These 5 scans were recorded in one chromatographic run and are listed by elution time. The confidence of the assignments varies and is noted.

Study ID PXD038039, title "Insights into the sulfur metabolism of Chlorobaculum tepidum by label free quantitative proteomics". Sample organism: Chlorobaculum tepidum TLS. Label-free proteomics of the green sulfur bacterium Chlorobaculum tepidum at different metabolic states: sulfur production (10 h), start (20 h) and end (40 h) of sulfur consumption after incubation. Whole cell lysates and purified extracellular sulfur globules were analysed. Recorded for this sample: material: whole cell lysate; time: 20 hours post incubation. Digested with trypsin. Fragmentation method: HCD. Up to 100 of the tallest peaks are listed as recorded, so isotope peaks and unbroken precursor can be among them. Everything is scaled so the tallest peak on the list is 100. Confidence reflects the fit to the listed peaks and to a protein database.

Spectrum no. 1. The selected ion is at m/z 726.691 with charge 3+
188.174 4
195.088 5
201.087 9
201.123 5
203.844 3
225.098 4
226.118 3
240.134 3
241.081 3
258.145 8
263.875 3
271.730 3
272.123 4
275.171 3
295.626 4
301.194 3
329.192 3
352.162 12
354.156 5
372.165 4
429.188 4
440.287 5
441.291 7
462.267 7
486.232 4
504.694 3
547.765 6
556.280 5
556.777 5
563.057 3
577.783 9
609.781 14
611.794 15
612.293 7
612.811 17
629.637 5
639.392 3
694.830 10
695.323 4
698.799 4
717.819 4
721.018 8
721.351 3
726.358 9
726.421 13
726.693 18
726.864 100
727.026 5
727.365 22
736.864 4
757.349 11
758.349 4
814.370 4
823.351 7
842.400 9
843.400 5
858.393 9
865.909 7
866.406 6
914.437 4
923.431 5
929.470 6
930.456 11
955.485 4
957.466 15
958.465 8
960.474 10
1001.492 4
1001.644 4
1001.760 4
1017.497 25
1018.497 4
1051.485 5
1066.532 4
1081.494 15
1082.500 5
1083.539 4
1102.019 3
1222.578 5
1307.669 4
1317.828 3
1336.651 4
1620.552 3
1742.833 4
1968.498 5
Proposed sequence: AREEAAETVHQIHEEATQK with an M+1 precursor (near certain)
Bond coverage: 10 of 18
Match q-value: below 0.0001
From protein: Ribonuclease Y (rny, Q8KEF5)
Matched peaks:
ion	m/z
y2-NH3	258.145
internal EAA	272.123
y2	275.171
a3	329.192
b4	486.232
b10++	547.765
b11++	611.794
b11++ isotope	612.293
prec+++	726.358
prec+++ isotope	726.693
prec+++ 2nd isotope	727.026
b13++	736.864
b7	757.349
b7 isotope	758.349
y7	842.400
y7 isotope	843.400
b8	858.393
b15++	865.909
b15++ isotope	866.406
a9	929.470
y8	955.485
b9	957.466
b9 isotope	958.465
y9	1083.539
b11	1222.578

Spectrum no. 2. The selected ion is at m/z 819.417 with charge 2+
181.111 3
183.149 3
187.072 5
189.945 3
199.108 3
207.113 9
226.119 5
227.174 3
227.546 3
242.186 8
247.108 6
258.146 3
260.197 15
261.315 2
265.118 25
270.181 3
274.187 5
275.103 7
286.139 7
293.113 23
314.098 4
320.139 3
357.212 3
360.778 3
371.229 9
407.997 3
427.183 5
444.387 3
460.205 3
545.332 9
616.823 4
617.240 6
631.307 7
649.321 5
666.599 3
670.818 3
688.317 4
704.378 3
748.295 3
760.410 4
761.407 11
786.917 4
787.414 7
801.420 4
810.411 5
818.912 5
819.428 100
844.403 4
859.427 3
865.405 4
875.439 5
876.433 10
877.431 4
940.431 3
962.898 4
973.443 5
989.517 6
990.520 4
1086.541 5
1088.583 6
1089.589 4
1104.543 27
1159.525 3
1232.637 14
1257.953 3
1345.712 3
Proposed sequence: EYLKDLDTDGVEIK (near certain)
Bond coverage: 8 of 13
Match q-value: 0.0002
From protein: Isocitrate dehydrogenase [NADP] (icd, Q8KFH5)
Matched peaks:
ion	m/z
y2-H2O	242.186
y2	260.197
a2	265.118
b2-H2O	275.103
internal GVE	286.139
b2	293.113
internal LKD	357.212
y3-H2O	371.229
y5	545.332
y11++	616.823
b5-H2O	631.307
b5	649.321
y7	761.407
prec-H2O++	810.411
b7-H2O	859.427
y8	876.433
y8 isotope	877.431
y9	989.517
y9 isotope	990.520
y10-H2O	1086.541
y10	1104.543
y11	1232.637
y12	1345.712

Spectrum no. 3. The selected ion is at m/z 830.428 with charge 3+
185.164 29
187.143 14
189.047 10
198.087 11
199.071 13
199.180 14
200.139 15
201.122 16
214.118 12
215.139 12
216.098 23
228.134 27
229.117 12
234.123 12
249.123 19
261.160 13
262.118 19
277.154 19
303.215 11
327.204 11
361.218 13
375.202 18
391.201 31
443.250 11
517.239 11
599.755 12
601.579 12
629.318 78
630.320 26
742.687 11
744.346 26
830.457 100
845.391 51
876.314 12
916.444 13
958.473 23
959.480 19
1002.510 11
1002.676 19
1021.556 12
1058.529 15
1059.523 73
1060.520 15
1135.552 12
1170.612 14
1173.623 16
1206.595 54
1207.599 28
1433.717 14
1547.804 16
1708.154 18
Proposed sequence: EFKNFLYLNLFTLTDHMVSR with an M+1 precursor (very likely)
Bond coverage: 8 of 19
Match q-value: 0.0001
From protein: Oxidoreductase, short-chain dehydrogenase/reductase family (CT1774, Q8KBL2)
Matched peaks:
ion	m/z
a2	249.123
y3	361.218
internal NFL	375.202
y5	629.318
y5 isotope	630.320
y6	744.346
y7	845.391
y8	958.473
y8 isotope	959.480
y9	1059.523
y9 isotope	1060.520
y10	1206.595
y10 isotope	1207.599
y12	1433.717

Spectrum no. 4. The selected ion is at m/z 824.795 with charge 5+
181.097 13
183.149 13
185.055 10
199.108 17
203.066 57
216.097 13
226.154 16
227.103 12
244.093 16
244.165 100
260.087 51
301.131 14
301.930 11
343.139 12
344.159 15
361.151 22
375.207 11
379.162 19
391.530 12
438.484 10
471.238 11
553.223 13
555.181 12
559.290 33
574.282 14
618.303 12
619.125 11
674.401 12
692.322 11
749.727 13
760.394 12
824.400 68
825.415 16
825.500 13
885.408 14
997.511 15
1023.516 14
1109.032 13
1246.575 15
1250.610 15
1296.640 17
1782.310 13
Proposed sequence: SDGFPTYHFASVIDDHLM[Oxidation]EFTHIIRGEEWLPSMPK with an M+1 precursor (toss-up) / SDGFPTYHFASVIDDHLMEFTHIIRGEEW[Oxidation]LPSMPK with an M+1 precursor (long shot)
The doubt is over which residue is modified.
Matched peaks for the leading candidate:
ion	m/z
b2-H2O	185.055
b2	203.066
y2-H2O	226.154
y2	244.165
b3	260.087
y3	375.207
y5	559.290

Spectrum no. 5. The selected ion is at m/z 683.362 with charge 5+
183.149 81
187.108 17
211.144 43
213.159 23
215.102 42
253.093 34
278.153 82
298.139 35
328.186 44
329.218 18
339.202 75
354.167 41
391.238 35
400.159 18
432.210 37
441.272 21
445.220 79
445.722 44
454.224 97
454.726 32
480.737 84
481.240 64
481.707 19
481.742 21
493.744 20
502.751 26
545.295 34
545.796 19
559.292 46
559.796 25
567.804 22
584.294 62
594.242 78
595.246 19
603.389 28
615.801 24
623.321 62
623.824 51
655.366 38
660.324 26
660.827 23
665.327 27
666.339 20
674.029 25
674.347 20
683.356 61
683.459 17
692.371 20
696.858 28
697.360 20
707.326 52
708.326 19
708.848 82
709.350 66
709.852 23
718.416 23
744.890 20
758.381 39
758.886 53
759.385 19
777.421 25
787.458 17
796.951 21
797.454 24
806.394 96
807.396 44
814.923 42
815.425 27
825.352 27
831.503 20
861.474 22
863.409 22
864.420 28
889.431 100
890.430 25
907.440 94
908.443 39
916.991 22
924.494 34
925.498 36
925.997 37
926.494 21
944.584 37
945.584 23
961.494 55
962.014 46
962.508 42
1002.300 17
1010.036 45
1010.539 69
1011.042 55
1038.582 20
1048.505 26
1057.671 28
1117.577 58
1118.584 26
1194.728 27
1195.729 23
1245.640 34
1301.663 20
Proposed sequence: DHFGHLVTPIQFPAEEGFGHHILIDVLLMK with an M+2 precursor (near certain)
Bond coverage: 20 of 29
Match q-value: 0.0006
From protein: Elongation factor G (fusA-2, Q8KG26)
Matched peaks:
ion	m/z
internal PI-CO	183.149
internal DV-CO	187.108
internal PI	211.144
internal LV	213.159
internal DV	215.102
b2	253.093
y2	278.153
internal PAE	298.139
internal IDV	328.186
internal PIQ	339.202
b6++	354.167
y3	391.238
b3	400.159
internal LIDV	441.272
b8-H2O++	445.220
b8-H2O++ isotope	445.722
b8++	454.224
b8++ isotope	454.726
b9-H2O++	493.744
b9++	502.751
b10++	559.292
b10++ isotope	559.796
b5	594.242
b5 isotope	595.246
y5	603.389
b11++	623.321
b11++ isotope	623.824
b12++	696.858
b12++ isotope	697.360
b6	707.326
b6 isotope	708.326
y6	718.416
y14++	796.951
y14++ isotope	797.454
b7	806.394
b7 isotope	807.396
y7	831.503
y15++	861.474
b8-H2O	889.431
b8-H2O isotope	890.430
b8	907.440
b8 isotope	908.443
y16-H2O++	916.991
y8	944.584
y8 isotope	945.584
y18++	1010.036
y18++ isotope	1010.539
y18++ 2nd isotope	1011.042
y9	1057.671
b10	1117.577
b10 isotope	1118.584
y10	1194.728
y10 isotope	1195.729
b11	1245.640